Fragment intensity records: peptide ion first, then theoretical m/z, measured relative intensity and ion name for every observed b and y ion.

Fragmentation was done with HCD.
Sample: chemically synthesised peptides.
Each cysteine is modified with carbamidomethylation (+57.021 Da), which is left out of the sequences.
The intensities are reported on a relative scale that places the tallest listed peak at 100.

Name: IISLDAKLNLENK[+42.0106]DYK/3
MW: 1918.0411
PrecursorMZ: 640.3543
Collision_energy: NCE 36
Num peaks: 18
147.113 32 y1
227.175 36 b2
310.176 64 y2
314.207 6 b3
425.203 27 y3
595.309 17 y4
653.854 18 y10²⁺
689.372 27 y11²⁺
709.352 55 y5
746.886 15 y12²⁺
838.394 46 y6
846.944 34 y14²⁺
951.478 44 y7
1065.521 89 y8
1178.605 100 y9
1306.700 21 y10
1377.737 7 y11
1492.764 13 y12

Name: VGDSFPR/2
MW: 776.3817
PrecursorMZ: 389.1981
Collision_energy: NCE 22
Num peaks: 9
157.097 19 b2
175.119 1 y1
272.124 7 b3
272.172 8 y2
359.156 2 b4
419.240 8 y3
506.272 22 y4
621.299 42 y5
678.321 100 y6

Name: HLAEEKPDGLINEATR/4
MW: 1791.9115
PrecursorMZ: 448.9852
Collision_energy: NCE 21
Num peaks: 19
175.119 3 y1
251.150 5 b2
276.167 18 y2
295.648 7 y5²⁺
322.187 2 b3
347.204 23 y3
352.190 2 y6²⁺
451.230 3 b4
460.727 2 b8²⁺
476.246 18 y4
482.912 2 b13³⁺
489.238 17 b9²⁺
545.780 100 b10²⁺
580.273 6 b5
590.289 32 y5
602.322 23 b11²⁺
659.344 9 b12²⁺
708.367 2 b6
723.865 3 b13²⁺

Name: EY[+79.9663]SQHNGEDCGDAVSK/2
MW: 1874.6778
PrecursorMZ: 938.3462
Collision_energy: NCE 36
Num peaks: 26
147.113 24 y1
234.145 100 y2
333.213 22 y3
373.080 13 b2
404.250 31 y4
460.112 3 b3
519.277 3 y5
576.299 9 y6
588.170 3 b4
644.765 11 y12²⁺
679.211 16 b11²⁺
725.229 18 b5
736.329 19 y7
736.725 14 b12²⁺
752.310 4 y14²⁺
839.272 14 b6
851.356 5 y8
873.825 3 y15²⁺
896.293 4 b7
1025.336 5 b8
1037.420 22 y10
1140.363 9 b9
1151.463 25 y11
1288.522 16 y12
1472.442 10 b12
1543.479 4 b13

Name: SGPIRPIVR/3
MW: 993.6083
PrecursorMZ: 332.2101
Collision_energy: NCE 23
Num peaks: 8
145.061 14 b2
175.119 3 y1
242.666 1 y4²⁺
320.716 7 y5²⁺
377.258 24 y6²⁺
425.785 100 y7²⁺
454.295 54 y8²⁺
484.324 6 y4

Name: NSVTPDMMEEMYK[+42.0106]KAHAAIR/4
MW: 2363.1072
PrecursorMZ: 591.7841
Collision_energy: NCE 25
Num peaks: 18
175.119 2 y1
202.082 14 b2
301.151 12 b3
402.198 5 b4
430.277 1 y4
550.322 1 y9²⁺
567.336 1 y5
615.842 1 y10²⁺
622.628 3 y15³⁺
654.979 100 y16³⁺
680.364 2 y11²⁺
688.662 72 y17³⁺
721.685 5 y18³⁺
744.885 5 y12²⁺
810.405 6 y13²⁺
875.925 4 y14²⁺
933.439 6 y15²⁺
981.965 16 y16²⁺

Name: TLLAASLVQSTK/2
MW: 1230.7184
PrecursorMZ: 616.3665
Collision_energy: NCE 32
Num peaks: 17
147.113 7 y1
215.139 100 b2
248.160 3 y2
328.223 31 b3
335.193 14 y3
399.260 9 b4
417.240 3 y8²⁺
463.251 20 y4
470.297 3 b5
509.301 2 y10²⁺
557.329 2 b6
562.320 28 y5
675.404 24 y6
762.436 53 y7
833.473 65 y8
904.510 79 y9
1017.594 72 y10